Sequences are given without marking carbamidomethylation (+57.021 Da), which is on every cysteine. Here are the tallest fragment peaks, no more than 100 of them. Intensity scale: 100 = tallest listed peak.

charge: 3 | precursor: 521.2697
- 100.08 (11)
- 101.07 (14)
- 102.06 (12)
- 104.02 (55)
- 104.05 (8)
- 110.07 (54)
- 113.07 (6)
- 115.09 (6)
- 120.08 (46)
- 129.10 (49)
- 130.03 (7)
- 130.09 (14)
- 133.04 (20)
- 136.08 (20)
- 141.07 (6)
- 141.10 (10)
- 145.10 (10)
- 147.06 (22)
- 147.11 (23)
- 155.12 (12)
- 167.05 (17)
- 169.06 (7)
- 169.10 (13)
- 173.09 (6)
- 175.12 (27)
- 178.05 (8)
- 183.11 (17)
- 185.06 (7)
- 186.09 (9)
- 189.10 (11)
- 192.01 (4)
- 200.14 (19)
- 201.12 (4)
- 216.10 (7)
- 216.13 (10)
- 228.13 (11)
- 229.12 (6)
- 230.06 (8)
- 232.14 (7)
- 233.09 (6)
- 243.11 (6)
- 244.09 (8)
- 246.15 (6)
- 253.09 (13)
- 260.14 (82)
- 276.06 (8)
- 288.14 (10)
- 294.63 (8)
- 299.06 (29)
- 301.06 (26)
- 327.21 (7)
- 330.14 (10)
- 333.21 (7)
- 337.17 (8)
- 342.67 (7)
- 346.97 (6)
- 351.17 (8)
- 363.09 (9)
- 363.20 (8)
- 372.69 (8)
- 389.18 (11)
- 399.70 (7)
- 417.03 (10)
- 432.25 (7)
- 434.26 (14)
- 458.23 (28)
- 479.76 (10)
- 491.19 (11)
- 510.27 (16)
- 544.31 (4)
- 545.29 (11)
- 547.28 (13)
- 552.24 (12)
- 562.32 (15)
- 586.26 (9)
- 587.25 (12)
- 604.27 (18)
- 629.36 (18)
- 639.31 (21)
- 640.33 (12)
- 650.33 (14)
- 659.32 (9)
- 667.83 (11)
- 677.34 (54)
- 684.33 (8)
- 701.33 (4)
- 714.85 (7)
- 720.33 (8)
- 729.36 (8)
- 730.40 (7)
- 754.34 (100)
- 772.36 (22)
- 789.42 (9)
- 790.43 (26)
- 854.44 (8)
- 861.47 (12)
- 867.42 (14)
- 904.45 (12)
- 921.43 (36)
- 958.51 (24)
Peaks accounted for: {"immonium Q": 101.07, "y1-H2O+": 129.10, "y1-NH3+": 130.09, "a1+": 133.04, "y1+": 147.11, "b2+": 276.06, "y3+": 333.21, "b6++": 351.17, "b3+": 363.09, "y4+": 434.26, "y9++": 479.76, "b4+": 491.19, "y5-H2O+": 544.31, "y5-NH3+": 545.29, "y5+": 562.32, "b5-H2O+": 586.26, "b5-NH3+": 587.25, "b5+": 604.27, "y6+": 677.34, "b6+": 701.33, "b7+": 772.36, "y7+": 790.43, "y8+": 861.47, "y9+": 958.51}
ID: CDSKLPAIDQTSVK (near certain, 99%)
PTMs: only the fixed ones; Formula: C65H112N18O24S; Monoisotopic mass: 1560.7818 Da; Precursor error: +3.5 ppm; Explained intensity: 26%; Bonds covered: 11 of 13; Protein: Probable E3 ubiquitin-protein ligase MARCHF10 (MARCHF10, Q8NA82); Position in protein: 92-105; Observed mass: 1560.787 Da

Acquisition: Sample: Homo sapiens. The sample: material: ejaculated spermatozoa. Proteolysis: trypsin. Which fragmentation method? HCD.